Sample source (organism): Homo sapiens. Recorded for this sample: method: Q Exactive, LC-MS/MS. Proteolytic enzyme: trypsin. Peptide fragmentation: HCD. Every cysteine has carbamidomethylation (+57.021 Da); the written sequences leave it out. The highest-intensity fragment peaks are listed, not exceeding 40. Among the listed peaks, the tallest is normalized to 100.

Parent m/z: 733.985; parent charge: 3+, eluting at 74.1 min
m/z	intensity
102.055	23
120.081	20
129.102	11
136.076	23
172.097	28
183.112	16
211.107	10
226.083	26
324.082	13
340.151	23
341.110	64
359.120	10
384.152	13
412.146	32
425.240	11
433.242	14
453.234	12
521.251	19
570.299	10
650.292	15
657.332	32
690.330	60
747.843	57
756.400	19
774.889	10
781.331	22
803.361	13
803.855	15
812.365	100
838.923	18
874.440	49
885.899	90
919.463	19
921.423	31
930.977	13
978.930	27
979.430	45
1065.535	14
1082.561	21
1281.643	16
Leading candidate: ENDAFEDGGRQSLMEMQSR
Confidence: confident
Mods: none | Intensity explained: 63% | Bonds covered: 9 of 18 | Organism: Homo sapiens | Stretches of unproven order: E1-N2, G8-L13, M16-R19
Ions assigned:
102.055	23	a1
120.081	20	imm F
129.102	11	n/a
136.076	23	n/a
172.097	28	n/a
183.112	16	n/a
211.107	10	n/a
226.083	26	b2-H2O
324.082	13	n/a
340.151	23	n/a
341.110	64	b3-H2O
359.120	10	b3
384.152	13	n/a
412.146	32	b4-H2O
425.240	11	n/a
433.242	14	n/a
453.234	12	n/a
521.251	19	y4
570.299	10	n/a
650.292	15	y5
657.332	32	n/a
690.330	60	y12^2+
747.843	57	y13^2+
756.400	19	n/a
774.889	10	n/a
781.331	22	y6
803.361	13	y14-H2O^2+
803.855	15	y14-NH3^2+
812.365	100	y14^2+
838.923	18	n/a
874.440	49	n/a
885.899	90	y15^2+
919.463	19	n/a
921.423	31	y16^2+
930.977	13	n/a
978.930	27	y17^2+
979.430	45	y17^2+ M+1
1065.535	14	n/a
1082.561	21	n/a
1281.643	16	n/a